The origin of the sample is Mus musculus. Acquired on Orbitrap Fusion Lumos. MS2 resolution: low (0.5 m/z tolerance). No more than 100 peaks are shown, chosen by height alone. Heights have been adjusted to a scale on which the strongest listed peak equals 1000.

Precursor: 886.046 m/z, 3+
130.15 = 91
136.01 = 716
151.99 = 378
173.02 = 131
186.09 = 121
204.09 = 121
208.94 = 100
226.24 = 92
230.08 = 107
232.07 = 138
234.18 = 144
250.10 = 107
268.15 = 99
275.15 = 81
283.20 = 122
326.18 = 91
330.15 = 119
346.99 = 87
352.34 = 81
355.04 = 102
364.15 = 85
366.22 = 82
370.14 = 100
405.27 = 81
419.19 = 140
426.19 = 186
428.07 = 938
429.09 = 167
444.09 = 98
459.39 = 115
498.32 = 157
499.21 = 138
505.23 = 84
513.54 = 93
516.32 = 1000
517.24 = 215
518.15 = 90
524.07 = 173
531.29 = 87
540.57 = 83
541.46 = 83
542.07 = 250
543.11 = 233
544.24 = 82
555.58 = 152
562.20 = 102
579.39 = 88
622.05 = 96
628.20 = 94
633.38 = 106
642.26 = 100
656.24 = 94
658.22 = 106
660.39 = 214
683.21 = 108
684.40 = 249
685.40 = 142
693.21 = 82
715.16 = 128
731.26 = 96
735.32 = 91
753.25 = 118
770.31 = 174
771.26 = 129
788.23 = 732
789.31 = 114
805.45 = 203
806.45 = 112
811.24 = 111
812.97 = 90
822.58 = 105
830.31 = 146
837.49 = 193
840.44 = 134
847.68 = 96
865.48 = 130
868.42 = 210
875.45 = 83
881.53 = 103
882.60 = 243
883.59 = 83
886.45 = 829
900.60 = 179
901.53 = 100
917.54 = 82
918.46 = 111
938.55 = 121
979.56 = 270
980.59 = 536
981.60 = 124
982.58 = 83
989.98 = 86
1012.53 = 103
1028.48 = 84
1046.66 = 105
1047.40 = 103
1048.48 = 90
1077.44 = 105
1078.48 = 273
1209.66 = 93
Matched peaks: none made
Proposed peptides: unknown